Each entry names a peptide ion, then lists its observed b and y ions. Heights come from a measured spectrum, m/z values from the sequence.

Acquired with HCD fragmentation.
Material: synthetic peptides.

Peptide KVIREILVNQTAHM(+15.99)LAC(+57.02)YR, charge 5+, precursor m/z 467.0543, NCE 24
<pre>
(175.119,14) [y1]
(249.610,5) [y3^2]
(338.182,23) [y2]
(355.897,5) [b9^3]
(370.245,16) [b6^2]
(398.584,3) [b10^3]
(415.188,3) [y6^2]
(426.787,81) [b7^2]
(476.321,48) [b8^2]
(483.718,18) [y7^2]
(498.213,100) [y3]
(519.236,48) [y8^2]
(533.343,32) [b9^2]
(550.643,27) [b14^3]
(569.250,20) [y4]
(569.760,52) [y9^2]
(588.338,13) [b15^3]
(597.372,10) [b10^2]
(633.790,5) [y10^2]
(682.334,9) [y5]
(690.811,4) [y11^2]
(739.482,6) [b6]
(829.370,5) [y6]
(852.567,7) [b7]
</pre>

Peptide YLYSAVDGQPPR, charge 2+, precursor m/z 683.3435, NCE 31
<pre>
(175.119,6) [y1]
(272.172,4) [y2]
(277.155,70) [b2]
(369.224,53) [y3]
(384.704,1) [y7^2]
(440.218,8) [b3]
(497.283,4) [y4]
(527.250,3) [b4]
(545.270,3) [y10^2]
(554.305,66) [y5]
(598.287,4) [b5]
(669.331,71) [y6]
(697.356,2) [b6]
(768.400,70) [y7]
(812.383,1) [b7]
(839.437,48) [y8]
(926.469,96) [y9]
(1089.532,100) [y10]
(1202.616,5) [y11]
</pre>

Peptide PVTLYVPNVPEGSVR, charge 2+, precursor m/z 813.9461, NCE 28
<pre>
(175.119,2) [y1]
(197.128,12) [b2]
(274.187,1) [y2]
(298.176,25) [b3]
(411.260,18) [b4]
(418.241,3) [y4]
(477.754,3) [y9^2]
(527.288,1) [y10^2]
(574.324,30) [b5]
(644.336,13) [y6]
(673.392,21) [b6]
(715.886,1) [y13^2]
(743.405,1) [y7]
(770.445,1) [b7]
(857.448,2) [y8]
(954.500,100) [y9]
(983.556,2) [b9]
(1053.569,21) [y10]
(1216.632,16) [y11]
(1329.716,4) [y12]
(1430.764,7) [y13]
</pre>

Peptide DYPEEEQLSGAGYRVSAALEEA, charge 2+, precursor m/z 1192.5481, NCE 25
<pre>
(219.098,5) [y2]
(279.098,2) [b2]
(348.140,8) [y3]
(461.224,9) [y4]
(505.193,4) [b4]
(532.261,5) [y5]
(603.298,4) [y6]
(634.235,5) [b5]
(690.330,4) [y7]
(763.278,8) [b6]
(789.399,3) [y8]
(891.337,7) [b7]
(926.921,3) [b17^2]
(945.500,9) [y9]
(962.440,12) [b18^2]
(1004.421,21) [b8]
(1004.977,3) [y19^2]
(1018.982,10) [b19^2]
(1053.503,100) [y20^2]
(1083.503,13) [b20^2]
(1091.453,6) [b9]
(1108.563,3) [y10]
(1135.035,4) [y21^2]
(1148.024,10) [b21^2]
(1165.585,21) [y11]
(1219.511,5) [b11]
(1236.622,4) [y12]
(1293.643,12) [y13]
(1380.675,16) [y14]
(1493.759,4) [y15]
</pre>

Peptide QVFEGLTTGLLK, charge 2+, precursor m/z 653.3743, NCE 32
<pre>
(147.113,27) [y1]
(228.134,57) [b2]
(260.197,32) [y2]
(316.703,1) [y6^2]
(373.281,8) [y3]
(375.203,12) [b3]
(430.302,29) [y4]
(504.245,2) [b4]
(531.350,30) [y5]
(539.811,3) [y10^2]
(561.267,1) [b5]
(589.345,1) [y11^2]
(632.398,58) [y6]
(674.351,1) [b6]
(745.482,16) [y7]
(775.398,1) [b7]
(802.503,100) [y8]
(931.546,45) [y9]
(1046.552,1) [b10]
(1078.614,93) [y10]
(1159.636,1) [b11]
(1177.683,5) [y11]
</pre>

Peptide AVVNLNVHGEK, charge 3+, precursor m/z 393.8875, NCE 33
<pre>
(147.113,35) [y1]
(167.092,3) [y3^2]
(171.113,88) [b2]
(235.622,4) [y4^2]
(270.181,3) [b3]
(276.155,5) [y2]
(333.177,57) [y3]
(342.177,13) [y6^2]
(398.719,26) [y7^2]
(455.741,44) [y8^2]
(470.236,83) [y4]
(505.275,22) [y9^2]
(569.304,38) [y5]
(683.347,100) [y6]
(796.431,78) [y7]
(910.474,56) [y8]
</pre>

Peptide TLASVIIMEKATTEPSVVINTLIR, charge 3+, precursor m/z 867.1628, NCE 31
<pre>
(175.119,16) [y1]
(215.139,78) [b2]
(286.176,25) [b3]
(288.203,11) [y2]
(373.208,16) [b4]
(401.287,4) [y3]
(472.277,18) [b5]
(502.335,8) [y4]
(556.345,45) [y10^2]
(585.361,20) [b6]
(616.378,33) [y5]
(698.445,10) [b7]
(729.462,52) [y6]
(821.480,10) [y15^2]
(828.530,62) [y7]
(886.479,8) [b17^2]
(927.599,18) [y8]
(951.522,9) [y17^2]
(958.528,3) [b9]
(1008.064,10) [y18^2]
(1014.631,21) [y9]
(1064.606,11) [y19^2]
(1111.683,100) [y10]
(1114.140,4) [y20^2]
(1157.656,10) [y21^2]
(1157.660,10) [b11]
(1193.175,6) [y22^2]
(1240.726,14) [y11]
(1341.774,12) [y12]
(1442.821,13) [y13]
(1488.798,5) [b14]
(1513.858,7) [y14]
</pre>